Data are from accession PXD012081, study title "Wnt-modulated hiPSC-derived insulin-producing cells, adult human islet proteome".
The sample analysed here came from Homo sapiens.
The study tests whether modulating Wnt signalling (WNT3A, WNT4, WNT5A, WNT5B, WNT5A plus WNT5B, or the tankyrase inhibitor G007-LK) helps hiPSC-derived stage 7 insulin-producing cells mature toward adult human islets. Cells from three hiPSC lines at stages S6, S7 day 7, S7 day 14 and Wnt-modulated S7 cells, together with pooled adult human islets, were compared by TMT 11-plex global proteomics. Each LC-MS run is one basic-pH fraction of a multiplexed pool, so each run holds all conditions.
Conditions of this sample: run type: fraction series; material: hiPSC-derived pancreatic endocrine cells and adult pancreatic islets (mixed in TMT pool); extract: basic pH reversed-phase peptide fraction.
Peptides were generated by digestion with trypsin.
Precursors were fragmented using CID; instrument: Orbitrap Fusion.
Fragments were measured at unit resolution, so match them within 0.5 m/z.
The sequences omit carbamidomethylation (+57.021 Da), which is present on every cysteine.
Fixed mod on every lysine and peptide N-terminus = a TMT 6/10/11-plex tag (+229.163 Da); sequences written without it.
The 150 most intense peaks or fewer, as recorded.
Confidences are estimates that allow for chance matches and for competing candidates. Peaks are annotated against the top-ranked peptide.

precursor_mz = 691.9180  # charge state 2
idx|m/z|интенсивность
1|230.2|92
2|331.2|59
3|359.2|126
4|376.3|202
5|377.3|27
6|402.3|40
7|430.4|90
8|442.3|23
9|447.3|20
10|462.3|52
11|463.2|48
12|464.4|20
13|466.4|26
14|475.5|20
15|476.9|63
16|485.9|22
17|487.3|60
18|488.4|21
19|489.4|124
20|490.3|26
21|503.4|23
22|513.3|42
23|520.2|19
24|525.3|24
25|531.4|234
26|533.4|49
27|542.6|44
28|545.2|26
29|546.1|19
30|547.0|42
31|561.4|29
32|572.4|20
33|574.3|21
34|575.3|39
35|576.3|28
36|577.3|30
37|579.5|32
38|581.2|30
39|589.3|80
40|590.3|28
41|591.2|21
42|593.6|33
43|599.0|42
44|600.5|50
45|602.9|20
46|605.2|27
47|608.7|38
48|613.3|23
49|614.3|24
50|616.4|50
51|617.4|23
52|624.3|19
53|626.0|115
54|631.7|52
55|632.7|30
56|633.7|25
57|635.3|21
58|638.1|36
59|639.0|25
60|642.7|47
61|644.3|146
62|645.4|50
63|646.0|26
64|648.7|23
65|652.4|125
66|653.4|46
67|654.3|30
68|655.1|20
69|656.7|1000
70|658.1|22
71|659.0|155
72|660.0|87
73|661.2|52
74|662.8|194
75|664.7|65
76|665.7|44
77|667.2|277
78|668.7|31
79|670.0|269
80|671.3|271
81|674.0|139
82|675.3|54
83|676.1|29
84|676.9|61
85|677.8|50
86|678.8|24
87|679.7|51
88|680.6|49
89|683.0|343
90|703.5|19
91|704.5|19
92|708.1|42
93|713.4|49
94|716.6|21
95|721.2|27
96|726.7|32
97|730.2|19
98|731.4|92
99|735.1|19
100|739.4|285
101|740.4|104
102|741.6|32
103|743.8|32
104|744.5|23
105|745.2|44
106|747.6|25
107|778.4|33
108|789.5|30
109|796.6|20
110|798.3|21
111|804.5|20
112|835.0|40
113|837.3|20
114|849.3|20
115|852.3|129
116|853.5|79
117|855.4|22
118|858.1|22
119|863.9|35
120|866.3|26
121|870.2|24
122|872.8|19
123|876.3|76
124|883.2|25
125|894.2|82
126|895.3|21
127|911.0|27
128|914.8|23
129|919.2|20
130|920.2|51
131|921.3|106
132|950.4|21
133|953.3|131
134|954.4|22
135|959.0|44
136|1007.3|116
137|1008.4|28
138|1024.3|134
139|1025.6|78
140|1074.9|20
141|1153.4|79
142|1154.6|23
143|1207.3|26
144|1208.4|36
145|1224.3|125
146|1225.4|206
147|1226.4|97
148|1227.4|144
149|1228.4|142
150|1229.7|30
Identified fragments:
mz,ion
376.3,y1
489.4,y2
652.4,y3
739.4,y4
852.3,y5
953.3,y6
359.2,b1
430.4,b2
531.4,b3
644.3,b4
731.4,b5
894.2,b6
1007.3,b7
713.4,b5-H2O
331.2,a1
683.0,precursor-H2O++
377.3,y1 13C
490.3,y2 13C
645.4,b4 13C
653.4,y3 13C
740.4,y4 13C
895.3,b6 13C
954.4,y6 13C
1008.4,b7 13C
Putative peptide: EATISYIK (confidence 0.99)
Mods: only the fixed ones; Monoisotopic mass: 1381.8223 Da; Matched intensity: 27%; Cleavages seen: 7 of 7; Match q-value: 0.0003; Source protein: Phosphatidylinositol 4,5-bisphosphate 3-kinase catalytic subunit beta isoform (PIK3CB, P42338); Position in protein: 49-56; Neutral mass: 1381.821 Da